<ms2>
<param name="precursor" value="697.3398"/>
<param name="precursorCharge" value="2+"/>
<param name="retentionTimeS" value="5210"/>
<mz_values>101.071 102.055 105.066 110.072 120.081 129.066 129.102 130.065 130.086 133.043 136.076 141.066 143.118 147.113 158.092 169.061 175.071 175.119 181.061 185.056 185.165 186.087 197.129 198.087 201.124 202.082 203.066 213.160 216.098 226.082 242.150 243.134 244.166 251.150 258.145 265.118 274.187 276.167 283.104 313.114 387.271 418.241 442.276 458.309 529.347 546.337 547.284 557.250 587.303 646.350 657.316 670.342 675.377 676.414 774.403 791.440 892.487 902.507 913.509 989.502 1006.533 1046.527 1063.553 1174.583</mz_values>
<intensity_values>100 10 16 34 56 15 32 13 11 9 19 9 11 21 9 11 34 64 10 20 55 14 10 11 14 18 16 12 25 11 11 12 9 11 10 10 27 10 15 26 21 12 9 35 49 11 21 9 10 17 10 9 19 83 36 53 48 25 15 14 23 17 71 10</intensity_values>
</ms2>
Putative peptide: DSQGNTDFAALVR - secure, 99%
Precursor mass error: +1.2 ppm | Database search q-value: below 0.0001 | Species: Dicentrarchus labrax | Order not shown by the fragments: D1-S2
Identified fragments:
m/z 101.071: Imm-Q
m/z 120.081: Imm-F
m/z 158.092: y1-NH3
m/z 175.071: a2
m/z 175.119: y1
m/z 185.056: b2-H2O
m/z 186.087: internal QG
m/z 198.087: internal SQ-H2O
m/z 203.066: b2
m/z 216.098: internal SQ
m/z 274.187: y2
m/z 313.114: b3-H2O
m/z 387.271: y3
m/z 458.309: y4
m/z 529.347: y5
m/z 587.303: y11-H2O++
m/z 676.414: y6
m/z 791.440: y7
m/z 892.487: y8
m/z 989.502: y9-NH3
m/z 1006.533: y9
m/z 1046.527: y10-NH3
m/z 1063.553: y10
m/z 1174.583: y11-NH3
Probably mixed in: LVSQDNFGTDLGAVEAATRK, 3+, precursor 698.03. Ions: y1 147.113, b2 213.160, y5 546.337, b6 657.316, y6 675.377, y9 902.507

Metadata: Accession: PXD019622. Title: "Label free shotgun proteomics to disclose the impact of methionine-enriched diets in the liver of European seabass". The origin of the sample is Dicentrarchus labrax. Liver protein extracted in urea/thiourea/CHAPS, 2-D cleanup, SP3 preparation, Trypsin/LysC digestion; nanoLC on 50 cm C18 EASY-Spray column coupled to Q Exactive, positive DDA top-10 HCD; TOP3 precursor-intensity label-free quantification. Recorded for this sample: material: liver; time: 85 days of feeding. The protease used was trypsin. The spectra were recorded on Q Exactive.